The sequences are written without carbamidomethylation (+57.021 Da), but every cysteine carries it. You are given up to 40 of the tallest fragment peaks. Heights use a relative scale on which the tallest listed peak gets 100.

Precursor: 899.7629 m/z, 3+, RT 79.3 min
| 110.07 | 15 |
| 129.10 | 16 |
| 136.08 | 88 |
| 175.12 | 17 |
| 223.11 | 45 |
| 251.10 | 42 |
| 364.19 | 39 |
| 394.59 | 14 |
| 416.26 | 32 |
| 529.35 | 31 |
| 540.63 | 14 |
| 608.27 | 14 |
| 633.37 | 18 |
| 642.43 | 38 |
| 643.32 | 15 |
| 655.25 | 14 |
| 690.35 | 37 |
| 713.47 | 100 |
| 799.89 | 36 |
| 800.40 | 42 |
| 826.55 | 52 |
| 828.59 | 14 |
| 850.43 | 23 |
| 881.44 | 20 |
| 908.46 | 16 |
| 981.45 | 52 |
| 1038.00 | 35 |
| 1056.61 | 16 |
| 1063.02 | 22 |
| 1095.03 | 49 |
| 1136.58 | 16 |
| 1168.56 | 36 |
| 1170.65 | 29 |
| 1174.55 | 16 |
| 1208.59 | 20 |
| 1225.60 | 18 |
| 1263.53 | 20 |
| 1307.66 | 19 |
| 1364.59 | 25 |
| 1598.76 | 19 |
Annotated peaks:
- 110.07: H immonium
- 136.08: Y immonium
- 175.12: y(1)
- 416.26: y(3)
- 529.35: y(4)
- 642.43: y(5)
- 713.47: y(6)
- 826.55: y(7)
- 1170.65: y(10)
- 1263.53: b(10)
Sequence: YIVHEEFDDDTYDNDIALLQLR (0.90)
Explained intensity: 36%; Cleavages seen: 8 of 21; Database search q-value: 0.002; Organism: Mus musculus; Measured neutral mass: 2696.267 Da; Residues the ladder does not order: Y1-D10, T11-Y12, D13-D15, Q20-L21

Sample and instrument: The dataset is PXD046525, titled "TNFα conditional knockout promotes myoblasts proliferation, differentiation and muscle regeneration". Sample source (organism): Mus musculus. Recorded for this sample: material: primary myoblasts; genotype: floxed control (Tnf flox); time: 2 days differentiation; extract: nuclear protein fraction. Proteolytic enzyme: trypsin. The instrument in this experiment was Orbitrap Exploris 480; ions were fragmented by HCD.